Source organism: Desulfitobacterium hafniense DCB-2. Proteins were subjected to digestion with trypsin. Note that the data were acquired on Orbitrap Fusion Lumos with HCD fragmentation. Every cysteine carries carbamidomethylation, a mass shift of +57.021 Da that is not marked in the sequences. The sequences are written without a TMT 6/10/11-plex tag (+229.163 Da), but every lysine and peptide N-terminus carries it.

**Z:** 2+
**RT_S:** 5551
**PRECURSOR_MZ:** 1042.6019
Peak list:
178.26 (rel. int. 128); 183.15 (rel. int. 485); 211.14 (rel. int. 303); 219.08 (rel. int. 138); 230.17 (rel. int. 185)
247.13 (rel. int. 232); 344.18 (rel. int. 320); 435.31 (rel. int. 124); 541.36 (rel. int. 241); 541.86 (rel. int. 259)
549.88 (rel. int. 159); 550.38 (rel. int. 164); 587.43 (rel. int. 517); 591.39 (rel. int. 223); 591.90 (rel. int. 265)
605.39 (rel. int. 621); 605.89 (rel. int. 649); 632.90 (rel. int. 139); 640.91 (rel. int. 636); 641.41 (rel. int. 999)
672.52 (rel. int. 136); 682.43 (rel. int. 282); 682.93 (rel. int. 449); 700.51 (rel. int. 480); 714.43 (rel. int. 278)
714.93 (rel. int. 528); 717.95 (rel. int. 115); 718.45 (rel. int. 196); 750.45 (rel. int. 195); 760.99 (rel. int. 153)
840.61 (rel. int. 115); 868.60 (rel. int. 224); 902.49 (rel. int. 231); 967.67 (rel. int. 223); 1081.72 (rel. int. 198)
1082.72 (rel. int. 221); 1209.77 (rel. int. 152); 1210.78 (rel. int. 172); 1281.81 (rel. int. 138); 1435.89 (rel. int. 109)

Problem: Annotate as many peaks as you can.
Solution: 247.13 [y2 +LD], 344.18 [y3 +P], 587.43 [b1 +K], 700.51 [b2 +L], 868.60 [b4 +PA], 967.67 [b5 +V], 1081.72 [b6 +N], 1209.77 [b7 +Q], 605.39 [b7²⁺], 640.91 [b8²⁺ +A], 714.43 [b9²⁺ +M(+15.99)], 672.52 [a2], 840.61 [a4], 230.17 [whole tag], 605.89 [b7²⁺ 13C], 641.41 [b8²⁺ 13C], 1082.72 [b6 13C], 1210.78 [b7 13C]

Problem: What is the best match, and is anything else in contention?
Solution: KLPAVNQAM(+15.99)AIEPLD - secure, 99%

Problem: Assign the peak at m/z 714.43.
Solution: m/z 714.43, ion b9²⁺, the first 9 residues (KLPAVNQAM), charge 2+.

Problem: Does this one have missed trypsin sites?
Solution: 1, after K1.